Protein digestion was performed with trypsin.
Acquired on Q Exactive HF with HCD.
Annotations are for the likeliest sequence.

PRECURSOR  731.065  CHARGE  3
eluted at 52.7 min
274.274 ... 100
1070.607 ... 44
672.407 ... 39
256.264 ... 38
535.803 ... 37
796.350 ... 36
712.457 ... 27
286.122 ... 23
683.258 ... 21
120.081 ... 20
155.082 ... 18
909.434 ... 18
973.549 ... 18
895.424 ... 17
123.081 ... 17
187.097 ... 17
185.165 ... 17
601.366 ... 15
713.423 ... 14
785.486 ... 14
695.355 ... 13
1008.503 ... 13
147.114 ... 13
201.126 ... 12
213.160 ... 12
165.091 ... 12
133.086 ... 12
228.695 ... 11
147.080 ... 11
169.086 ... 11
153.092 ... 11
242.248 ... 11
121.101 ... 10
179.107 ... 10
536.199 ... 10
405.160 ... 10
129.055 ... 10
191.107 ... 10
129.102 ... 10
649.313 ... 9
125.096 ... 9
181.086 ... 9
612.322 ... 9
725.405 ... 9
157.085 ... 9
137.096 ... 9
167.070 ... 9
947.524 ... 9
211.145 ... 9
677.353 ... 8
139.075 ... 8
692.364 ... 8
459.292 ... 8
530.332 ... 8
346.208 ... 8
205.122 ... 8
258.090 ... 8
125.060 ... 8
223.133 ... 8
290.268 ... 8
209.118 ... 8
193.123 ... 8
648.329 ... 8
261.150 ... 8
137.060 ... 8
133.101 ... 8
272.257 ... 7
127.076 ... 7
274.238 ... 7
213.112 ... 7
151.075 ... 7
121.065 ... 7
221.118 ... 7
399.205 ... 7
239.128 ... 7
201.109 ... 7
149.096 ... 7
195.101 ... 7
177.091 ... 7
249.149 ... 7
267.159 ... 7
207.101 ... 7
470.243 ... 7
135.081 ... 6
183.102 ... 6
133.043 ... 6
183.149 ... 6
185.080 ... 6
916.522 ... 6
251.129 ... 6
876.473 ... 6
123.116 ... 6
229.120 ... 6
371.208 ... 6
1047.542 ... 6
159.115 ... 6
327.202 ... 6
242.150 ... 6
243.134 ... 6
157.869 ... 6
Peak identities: 147.11 y1 | 346.21 y3 | 459.29 y4 | 530.33 y5 | 601.37 y6 | 672.41 y7 | 785.49 y8 | 916.52 y9 | 973.55 y10 | 1070.61 y11 | 535.80 y11++ | 213.16 b2 | 470.24 b4 | 895.42 b7 | 1008.50 b8 | 129.10 y1-H2O | 185.17 a2 | 286.12 internal-PGM | 327.20 internal-IAAA | 399.21 internal-IPGM | 405.16 internal-PC[Carbamidomethyl]F | 536.20 internal-PC[Carbamidomethyl]FM | 796.35 internal-PC[Carbamidomethyl]FMFL | 120.08 imm F | 133.04 imm C(cam)
Top candidate: VLPC[Carbamidomethyl]FMFLIPGMIAAALAQK (0.99)
Modified residues: carbamidomethylation on C4 | Chemical formula: C103H167N23O23S3 | Theoretical neutral mass: 2190.1767 Da | Share of listed intensity explained: 33% | Bonds covered: 14 of 19 | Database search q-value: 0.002 | Residues whose order the peaks leave open: V1-L2, P3-C4, F5-F7, A18-Q19